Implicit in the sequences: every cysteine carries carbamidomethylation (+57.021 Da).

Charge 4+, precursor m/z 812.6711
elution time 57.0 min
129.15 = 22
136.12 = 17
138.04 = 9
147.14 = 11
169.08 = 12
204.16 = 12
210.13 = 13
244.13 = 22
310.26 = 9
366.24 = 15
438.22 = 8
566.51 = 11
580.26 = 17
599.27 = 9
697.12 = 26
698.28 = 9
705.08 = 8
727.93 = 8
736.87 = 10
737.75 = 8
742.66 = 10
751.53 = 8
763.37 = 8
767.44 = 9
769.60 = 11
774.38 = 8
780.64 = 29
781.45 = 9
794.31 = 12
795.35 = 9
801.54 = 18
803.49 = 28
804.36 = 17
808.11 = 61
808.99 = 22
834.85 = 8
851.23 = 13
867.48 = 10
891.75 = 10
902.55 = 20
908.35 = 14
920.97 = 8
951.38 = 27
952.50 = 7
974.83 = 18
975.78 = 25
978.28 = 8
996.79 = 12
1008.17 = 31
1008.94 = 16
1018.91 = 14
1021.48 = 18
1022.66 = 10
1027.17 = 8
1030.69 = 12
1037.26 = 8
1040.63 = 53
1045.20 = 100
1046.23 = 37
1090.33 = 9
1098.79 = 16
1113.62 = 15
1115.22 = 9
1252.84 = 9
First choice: KPVAFSDYIHPVCLPDRETAASLLQAGYK as its M+1 isotope
Probability: 70%
Alternative assignments: KPVAFSDYIHPVCLPDRETAASLLQ(deam)AGYK 10%
The 1 Da shift has two readings: isotope or deamidation.
Source protein: Prothrombin (F2, P00734) | Neutral mass: 3246.655 Da (M+1 peak)
Peaks accounted for (first sequence): Y immonium = 136.12, y1 = 147.14, y2 = 310.26, y4 = 438.22, y19^3+ = 697.12, y20^3+ or b19^3+ = 742.66, y7-H2O = 774.38, y21^3+ = 780.64, y15-H2O^2+ = 801.54, precursor-H2O^4+ = 808.11, y22^3+ = 834.85, b8 = 908.35, y25^3+ = 951.38, y18^2+ = 996.79, y27^3+ = 1008.17, y10 or b9 = 1021.48, y28^3+ = 1040.63, y19^2+ = 1045.20, y20^2+ or b19^2+ = 1113.62

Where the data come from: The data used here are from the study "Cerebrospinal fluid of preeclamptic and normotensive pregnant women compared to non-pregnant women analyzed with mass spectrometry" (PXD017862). Source organism: Homo sapiens. The sample: material: cerebrospinal fluid; clinical group: non-pregnant. Peptides were generated by digestion with trypsin. Instrument: Orbitrap Fusion Lumos (fragmentation by HCD). MS2 resolution: low (0.5 m/z tolerance).